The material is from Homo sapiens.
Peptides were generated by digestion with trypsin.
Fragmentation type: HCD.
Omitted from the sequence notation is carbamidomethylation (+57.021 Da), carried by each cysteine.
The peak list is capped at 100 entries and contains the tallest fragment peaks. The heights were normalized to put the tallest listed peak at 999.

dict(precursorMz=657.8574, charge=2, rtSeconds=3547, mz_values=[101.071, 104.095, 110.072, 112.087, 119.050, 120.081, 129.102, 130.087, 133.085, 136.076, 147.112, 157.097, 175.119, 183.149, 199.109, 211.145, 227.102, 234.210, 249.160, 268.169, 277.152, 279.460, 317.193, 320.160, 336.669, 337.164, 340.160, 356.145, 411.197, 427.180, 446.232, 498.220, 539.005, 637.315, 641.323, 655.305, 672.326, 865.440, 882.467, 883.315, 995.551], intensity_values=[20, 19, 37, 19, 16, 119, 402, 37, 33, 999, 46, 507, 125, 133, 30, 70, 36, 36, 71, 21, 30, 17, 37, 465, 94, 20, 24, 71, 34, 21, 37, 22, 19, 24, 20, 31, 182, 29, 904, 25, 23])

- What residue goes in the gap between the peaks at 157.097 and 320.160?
  The spacing comes out at 163.063. That corresponds to tyrosine (Y), residue mass 163.063.

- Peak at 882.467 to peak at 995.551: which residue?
  Observed difference: 113.084. Matching residue: leucine or isoleucine (L/I). Residue mass: 113.084.

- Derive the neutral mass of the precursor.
  1313.700 Da, i.e. (m/z − 1.00728) × 2.

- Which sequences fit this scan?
  (+43.01)-IYIPLPEEAAR (confidence 99%)

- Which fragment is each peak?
  immonium Y 136.076
y8 882.467
b1 157.097
b2 320.160
a1 129.102
y6 672.326
internal IP-CO 183.149
y1 175.119
y6++ 336.669
internal YI-CO 249.160
internal PEE 356.145
internal IP 211.145
y4 446.232
y3 317.193
internal PE 227.102
y6-NH3 655.305
internal PE-CO 199.109
internal YI 277.152
y8-NH3 865.440
internal PLPEEA 637.315
y9 995.551
internal PEEAA 498.220
internal PEEA 427.180
immonium R-NH3 112.087